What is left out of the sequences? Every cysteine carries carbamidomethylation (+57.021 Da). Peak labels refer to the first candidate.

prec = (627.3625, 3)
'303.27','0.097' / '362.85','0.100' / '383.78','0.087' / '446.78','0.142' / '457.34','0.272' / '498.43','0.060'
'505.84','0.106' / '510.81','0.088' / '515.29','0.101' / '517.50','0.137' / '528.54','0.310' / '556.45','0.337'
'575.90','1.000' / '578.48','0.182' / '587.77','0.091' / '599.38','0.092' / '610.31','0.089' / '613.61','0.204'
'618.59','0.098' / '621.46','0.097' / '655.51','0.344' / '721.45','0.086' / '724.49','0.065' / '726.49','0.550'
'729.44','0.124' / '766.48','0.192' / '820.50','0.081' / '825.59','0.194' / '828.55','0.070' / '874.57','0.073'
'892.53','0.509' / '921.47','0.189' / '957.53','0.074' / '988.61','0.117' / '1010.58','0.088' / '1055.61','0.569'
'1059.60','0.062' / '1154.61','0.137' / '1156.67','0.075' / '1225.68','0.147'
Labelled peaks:
| m/z | ion |
|---|---|
| 457.34 | y4 |
| 556.45 | y5 |
| 655.51 | y6 |
| 726.49 | y7 |
| 825.59 | y8 |
| 988.61 | y9 |
| 1059.60 | y10 |
| 1156.67 | y11 |
| 498.43 | b4 |
| 724.49 | b6 |
| 362.85 | b6^2 |
| 892.53 | b8 |
| 446.78 | b8^2 |
| 1055.61 | b9 |
| 528.54 | b9^2 |
| 1154.61 | b10 |
| 1225.68 | b11 |
| 613.61 | b11^2 |
| 610.31 | b5-NH3 |
| 874.57 | b8-H2O |
| 599.38 | a5 |
| 621.46 | precursor-H2O^3 |
Proposed peptide: LRDLEPPAYVAVVGKPR (almost certain, 99%)
Theoretical neutral mass: 1879.0680 Da
Mass error: -1.2 ppm
Explained intensity: 61%
Bond coverage: 9 of 16
Observed mass: 1879.066 Da

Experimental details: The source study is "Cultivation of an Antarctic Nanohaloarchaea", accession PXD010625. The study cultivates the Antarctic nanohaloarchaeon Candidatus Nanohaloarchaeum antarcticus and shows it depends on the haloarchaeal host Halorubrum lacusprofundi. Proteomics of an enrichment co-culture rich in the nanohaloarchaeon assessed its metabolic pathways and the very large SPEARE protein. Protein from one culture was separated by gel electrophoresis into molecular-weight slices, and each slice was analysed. Conditions of this sample: run type: fraction series; organism: Candidatus Nanohaloarchaeum antarcticus with Halorubrum lacusprofundi (enrichment co-culture); material: cells (whole cell protein extract); extract: SDS-PAGE gel slice, in-gel trypsin digest; fraction: gel slice below 52 kDa. The enzyme used for digestion was trypsin. The measurements were made on Orbitrap Fusion Lumos. Expect fragment mass errors of up to 0.5 m/z.